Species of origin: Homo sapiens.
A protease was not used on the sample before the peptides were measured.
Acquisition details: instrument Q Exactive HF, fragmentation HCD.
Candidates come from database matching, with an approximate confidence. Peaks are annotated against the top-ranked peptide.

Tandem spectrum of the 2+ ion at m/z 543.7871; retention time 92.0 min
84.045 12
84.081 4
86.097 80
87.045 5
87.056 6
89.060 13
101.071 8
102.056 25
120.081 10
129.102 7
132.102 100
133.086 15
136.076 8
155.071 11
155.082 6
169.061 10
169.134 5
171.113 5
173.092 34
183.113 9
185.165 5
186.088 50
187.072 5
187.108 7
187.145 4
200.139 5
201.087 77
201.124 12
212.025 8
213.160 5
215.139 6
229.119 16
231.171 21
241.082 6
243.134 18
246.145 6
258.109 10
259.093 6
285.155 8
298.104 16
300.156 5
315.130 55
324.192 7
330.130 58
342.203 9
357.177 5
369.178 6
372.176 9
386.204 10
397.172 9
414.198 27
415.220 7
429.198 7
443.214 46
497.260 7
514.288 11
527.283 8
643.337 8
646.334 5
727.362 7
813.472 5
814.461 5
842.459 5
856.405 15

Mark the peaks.
m/z 132.102: y1+
m/z 231.171: y2+
m/z 201.087: b2+
m/z 330.130: b3+
m/z 443.214: b4+
m/z 727.362: b7+
m/z 856.405: b8+
m/z 213.160: y2-H2O+
m/z 342.203: y3-H2O+
m/z 527.283: y5-H2O+
m/z 173.092: a2+
m/z 415.220: a4+
m/z 186.088: GQ internal
m/z 201.124: EV-CO internal
m/z 215.139: EL-CO internal
m/z 229.119: EV internal
m/z 241.082: EE-H2O internal
m/z 243.134: EL internal
m/z 258.109: QE internal
m/z 259.093: EE internal
m/z 285.155: VGQ internal
m/z 315.130: GQE internal
m/z 357.177: QEV internal
m/z 372.176: EEL internal
m/z 414.198: VGQE internal
m/z 84.045: imm E-H2O
m/z 86.097: imm L/I
m/z 101.071: imm Q
m/z 102.056: imm E

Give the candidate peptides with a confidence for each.
* AEELVGQEVL (firm)